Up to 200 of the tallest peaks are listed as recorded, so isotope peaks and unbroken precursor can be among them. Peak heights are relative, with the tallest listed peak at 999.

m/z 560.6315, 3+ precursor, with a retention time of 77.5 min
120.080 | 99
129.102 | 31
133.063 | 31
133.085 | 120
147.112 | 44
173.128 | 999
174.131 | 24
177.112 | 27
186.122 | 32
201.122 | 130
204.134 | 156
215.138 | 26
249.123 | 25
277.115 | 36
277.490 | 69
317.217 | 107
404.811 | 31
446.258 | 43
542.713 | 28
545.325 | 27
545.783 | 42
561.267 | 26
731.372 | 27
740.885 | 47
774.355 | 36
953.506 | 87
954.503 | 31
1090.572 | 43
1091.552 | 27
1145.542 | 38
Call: SLEFLHNFFVELGK
Confidence in the match: 0.99
PTMs: none
Molecular formula: C81H118N18O21
Precursor mass error: +0.5 ppm
Intensity explained: 78%
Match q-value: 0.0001
Source protein: N-terminal acetyltransferase B complex subunit MDM20 (MDM20, Q12387)
Residues: 77-90
Labelled peaks: 147.112 y1+, 204.134 y2+, 317.217 y3+, 446.258 y4+, 545.325 y5+, 953.506 y8+, 545.783 y9++, 201.122 b2+, 129.102 y1-H2O+, 186.122 y2-H2O+, 731.372 y12-H2O++, 173.128 a2+, 249.123 int. EF-CO, 277.115 int. EF, 120.080 Imm-F, 174.131 a2+ 13C, 954.503 y8+ 13C

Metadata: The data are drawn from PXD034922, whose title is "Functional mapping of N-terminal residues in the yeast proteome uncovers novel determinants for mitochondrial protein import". The sample was sourced from Saccharomyces cerevisiae. The sample: strain: BY4741; material: cells; genotype: NAT3-protein A tagged; treatment: bait Nat3p (NatB); extract: IgG affinity purification of translating ribosomes (sel-TRAP). Cleaved with trypsin. Setup: Q Exactive, HCD.